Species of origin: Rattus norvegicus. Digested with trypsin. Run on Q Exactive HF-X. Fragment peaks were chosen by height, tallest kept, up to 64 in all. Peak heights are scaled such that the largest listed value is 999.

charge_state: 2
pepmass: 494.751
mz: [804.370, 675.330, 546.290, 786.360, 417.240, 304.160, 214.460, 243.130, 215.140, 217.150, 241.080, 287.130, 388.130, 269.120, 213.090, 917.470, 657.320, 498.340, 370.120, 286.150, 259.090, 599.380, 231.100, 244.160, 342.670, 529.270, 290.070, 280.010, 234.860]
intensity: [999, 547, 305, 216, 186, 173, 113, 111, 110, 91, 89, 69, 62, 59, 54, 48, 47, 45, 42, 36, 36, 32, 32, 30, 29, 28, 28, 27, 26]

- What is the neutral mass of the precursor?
  987.487 Da, found by subtracting 1.00728 from the m/z and multiplying the difference by 2.

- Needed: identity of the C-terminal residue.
  Residue: arginine (R).

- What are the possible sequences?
  ALEEEIER (confident)

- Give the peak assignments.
  804.370 y6, 675.330 y5, 546.290 y4, 786.360 y6-H2O, 417.240 y3, 304.160 y2, 241.080 int EE-H2O, 287.130 y2-NH3, 917.470 y7, 657.320 y5-H2O, 286.150 y2-H2O, 259.090 int EE, 529.270 y4-NH3